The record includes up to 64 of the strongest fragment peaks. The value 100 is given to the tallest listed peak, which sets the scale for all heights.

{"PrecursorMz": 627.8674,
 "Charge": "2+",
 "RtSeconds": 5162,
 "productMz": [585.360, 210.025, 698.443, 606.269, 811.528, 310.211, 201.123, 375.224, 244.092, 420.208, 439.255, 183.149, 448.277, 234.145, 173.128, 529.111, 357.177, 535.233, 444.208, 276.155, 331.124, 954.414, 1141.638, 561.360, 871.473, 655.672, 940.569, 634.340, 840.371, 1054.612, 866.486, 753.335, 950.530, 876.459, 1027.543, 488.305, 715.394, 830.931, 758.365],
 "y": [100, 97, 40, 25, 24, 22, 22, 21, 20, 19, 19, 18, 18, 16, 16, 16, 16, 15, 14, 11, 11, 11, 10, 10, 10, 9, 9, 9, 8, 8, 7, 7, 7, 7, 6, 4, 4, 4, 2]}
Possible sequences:
#1 ISNELLPLVEK (very strong)
Modified residues: none
Molecular formula: C57H99N13O18
Precursor error: -2.3 ppm
Matched intensity: 53%
Bonds covered: 9 of 10
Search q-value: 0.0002
Precursor neutral mass: 1253.720 Da
Specificity: one end was not made by the enzyme
Residues whose order the peaks leave open: E10-K11
Ion assignments:
585.360 y5
698.443 y6
811.528 y7
310.211 int PLV
201.123 b2
375.224 y3
244.092 int NE
439.255 int PLVE
173.128 a2
357.177 int NEL
444.208 b4
276.155 y2
331.124 int SNE
1141.638 y10
940.569 y8
1054.612 y9
488.305 y4

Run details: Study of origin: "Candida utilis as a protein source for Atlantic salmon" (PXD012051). Organism(s): Salmo salar. Digestion protease: trypsin. Spectra were acquired on Q Exactive.